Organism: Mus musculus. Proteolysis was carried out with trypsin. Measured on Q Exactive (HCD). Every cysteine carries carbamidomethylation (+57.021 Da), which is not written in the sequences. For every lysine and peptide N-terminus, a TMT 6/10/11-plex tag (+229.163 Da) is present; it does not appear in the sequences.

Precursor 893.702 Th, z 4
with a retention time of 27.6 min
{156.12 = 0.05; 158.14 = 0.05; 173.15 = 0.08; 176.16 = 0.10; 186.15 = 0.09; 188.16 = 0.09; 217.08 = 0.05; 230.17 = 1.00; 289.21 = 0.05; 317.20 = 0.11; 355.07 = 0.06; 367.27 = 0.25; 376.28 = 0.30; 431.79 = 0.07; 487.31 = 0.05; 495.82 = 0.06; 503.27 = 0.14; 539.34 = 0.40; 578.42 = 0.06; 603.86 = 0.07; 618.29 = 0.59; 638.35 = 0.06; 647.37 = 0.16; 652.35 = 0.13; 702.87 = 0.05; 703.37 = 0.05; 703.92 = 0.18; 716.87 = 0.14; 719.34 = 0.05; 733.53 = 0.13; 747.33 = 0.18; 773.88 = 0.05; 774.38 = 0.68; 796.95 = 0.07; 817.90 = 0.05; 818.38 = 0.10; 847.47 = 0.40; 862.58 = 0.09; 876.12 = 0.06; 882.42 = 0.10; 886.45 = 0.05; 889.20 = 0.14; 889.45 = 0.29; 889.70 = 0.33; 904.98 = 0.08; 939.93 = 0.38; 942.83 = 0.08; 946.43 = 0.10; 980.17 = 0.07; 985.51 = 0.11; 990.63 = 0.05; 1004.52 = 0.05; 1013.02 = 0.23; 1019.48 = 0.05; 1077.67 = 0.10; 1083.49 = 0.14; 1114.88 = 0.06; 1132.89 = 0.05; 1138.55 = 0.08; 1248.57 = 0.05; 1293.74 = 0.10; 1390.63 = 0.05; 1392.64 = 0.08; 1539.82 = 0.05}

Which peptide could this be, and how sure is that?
{"SGEN[Deamidated]EAQKEDSEDTGELSESQEKK": 0.99}

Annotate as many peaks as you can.
217.08 [int. SE], 230.17 [intact tag], 289.21 [a1], 317.20 [b1], 367.27 [y2²⁺], 376.28 [y1], 431.79 [y3²⁺], 487.31 [y4-NH3²⁺], 495.82 [y4²⁺], 503.27 [b3], 539.34 [y5²⁺], 603.86 [y6²⁺], 618.29 [b4], 647.37 [y7²⁺], 652.35 [b8²⁺], 703.92 [y8²⁺], 716.87 [b9²⁺], 719.34 [a5], 733.53 [y2], 747.33 [b5], 774.38 [b10²⁺], 796.95 [y10²⁺], 817.90 [b11²⁺], 818.38 [b6], 847.47 [y11²⁺], 862.58 [y3], 876.12 [y17³⁺], 882.42 [b12²⁺], 889.20 [prec-H2O⁴⁺], 889.45 [prec-NH3⁴⁺], 889.70 [prec-NH3⁴⁺+i], 904.98 [y12²⁺], 939.93 [b13²⁺], 946.43 [b7], 985.51 [y20³⁺], 990.63 [y4], 1004.52 [y14-NH3²⁺], 1013.02 [y14²⁺], 1077.67 [y5], 1083.49 [b16²⁺], 1293.74 [y7]

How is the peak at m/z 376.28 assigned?
The identity of the m/z 376.28 peak is y1: the last residue (K), charge 1+.

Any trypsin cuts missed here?
2, on the C-terminal side of K8 and K23.